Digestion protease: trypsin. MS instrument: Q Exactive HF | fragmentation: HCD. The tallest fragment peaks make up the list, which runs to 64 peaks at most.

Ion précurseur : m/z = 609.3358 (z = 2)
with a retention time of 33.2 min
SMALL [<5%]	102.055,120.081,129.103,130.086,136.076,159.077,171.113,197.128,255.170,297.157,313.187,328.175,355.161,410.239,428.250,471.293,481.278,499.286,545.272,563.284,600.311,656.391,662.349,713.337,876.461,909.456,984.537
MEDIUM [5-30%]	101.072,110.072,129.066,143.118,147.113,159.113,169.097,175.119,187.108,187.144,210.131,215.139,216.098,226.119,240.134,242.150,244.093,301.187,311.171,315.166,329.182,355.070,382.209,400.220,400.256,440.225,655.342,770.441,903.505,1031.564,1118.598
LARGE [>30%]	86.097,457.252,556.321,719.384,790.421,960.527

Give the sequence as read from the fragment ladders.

The neutral mass is 1216.657 Da for the 2+ precursor at m/z 609.3358.

For the y series, read from the C-terminus and start from water plus a proton (19.018):
y1 175.119: +156.101 = R
y? 457.252: +282.133 = a gap (residues unknown)
y? 556.321: +99.069 = V
y? 719.384: +163.063 = Y
y? 790.421: +71.037 = A
y? 903.505: +113.084 = L/I
y? 960.527: +57.022 = G
y? 1031.564: +71.037 = A
y? 1118.598: +87.034 = S
Interval from the last y ion to the full peptide (MH+): 99.07 = V

b ladder from the N-terminus, baseline proton = 1.007:
b2 187.108: +186.101 = a gap that fits S + V (order open)
b? 315.166: +128.058 = a gap that fits Q, or A + G (order open)
b? 428.250: +113.084 = L/I
b? 499.286: +71.036 = A
b? 662.349: +163.063 = Y

So far the sequence reads VSAGLAYV(282.133 Da)R, with masses in place of the unread parts. Each L may be isoleucine.

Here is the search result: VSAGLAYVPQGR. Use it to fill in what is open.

282.133 Da is PQG, whose residues add up to 282.133.
The whole peptide comes to 1216.656 Da, against 1216.657 measured.

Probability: 0.99
Explained peaks:
| m/z | ion |
|---|---|
| 175.119 | y1 |
| 457.252 | y4 |
| 556.321 | y5 |
| 719.384 | y6 |
| 790.421 | y7 |
| 903.505 | y8 |
| 960.527 | y9 |
| 1031.564 | y10 |
| 1118.598 | y11 |
| 187.108 | b2 |
| 315.166 | b4 |
| 428.250 | b5 |
| 499.286 | b6 |
| 662.349 | b7 |
| 440.225 | y4-NH3 |
| 169.097 | b2-H2O |
| 240.134 | b3-H2O |
| 297.157 | b4-H2O |
| 410.239 | b5-H2O |
| 481.278 | b6-H2O |
| 159.113 | a2 |
| 400.256 | a5 |
| 471.293 | a6 |
| 129.066 | internal AG |
| 143.118 | internal GL-CO |
| 159.077 | internal SA |
| 171.113 | internal GL |
| 197.128 | internal VP |
| 216.098 | internal SAG |
| 226.119 | internal PQ |
| 242.150 | internal AGL |
| 313.187 | internal AGLA |
| 329.182 | internal SAGL |
| 382.209 | internal VPQG |
| 86.097 | L/I immonium |
| 101.072 | Q immonium |
| 136.076 | Y immonium |